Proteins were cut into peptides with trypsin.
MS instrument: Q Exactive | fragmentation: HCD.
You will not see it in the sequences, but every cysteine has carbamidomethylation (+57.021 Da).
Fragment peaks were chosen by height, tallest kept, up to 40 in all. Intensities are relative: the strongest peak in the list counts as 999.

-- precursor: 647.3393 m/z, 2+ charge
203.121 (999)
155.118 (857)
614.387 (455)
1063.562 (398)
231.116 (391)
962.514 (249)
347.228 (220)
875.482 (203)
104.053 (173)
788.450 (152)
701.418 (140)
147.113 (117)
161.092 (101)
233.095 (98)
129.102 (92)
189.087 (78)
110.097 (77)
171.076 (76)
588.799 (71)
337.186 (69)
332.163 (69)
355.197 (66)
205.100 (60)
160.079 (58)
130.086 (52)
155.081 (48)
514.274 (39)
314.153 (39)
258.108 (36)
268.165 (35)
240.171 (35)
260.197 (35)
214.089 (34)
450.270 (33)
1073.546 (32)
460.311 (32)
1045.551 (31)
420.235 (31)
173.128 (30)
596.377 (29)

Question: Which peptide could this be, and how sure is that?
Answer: VMTSSSSPGISLK - 99%

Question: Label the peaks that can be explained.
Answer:
104.053 → imm. M
129.102 → y1-H2O
130.086 → y1-NH3
147.113 → y1
155.081 → int PG
161.092 → int TS-CO
171.076 → int TS-H2O
189.087 → int TS
203.121 → a2
205.100 → int MT-CO
231.116 → b2
233.095 → int MT
260.197 → y2
268.165 → int PGI
314.153 → b3-H2O
332.163 → b3
347.228 → y3
355.197 → int SPGI
460.311 → y4
588.799 → y12-H2O++
596.377 → y6-H2O
614.387 → y6
701.418 → y7
788.450 → y8
875.482 → y9
962.514 → y10
1045.551 → y11-H2O
1063.562 → y11

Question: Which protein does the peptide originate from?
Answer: Ketoisovalerate oxidoreductase subunit VorB (vorB, L7VJI1, Thermoclostridium stercorarium), residues 74 to 86 (shared; other genes: 1).

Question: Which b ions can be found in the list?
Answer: b2 and b3.

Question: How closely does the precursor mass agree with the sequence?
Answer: Compared with the calculated m/z (647.3396), the error amounts to -0.4 ppm.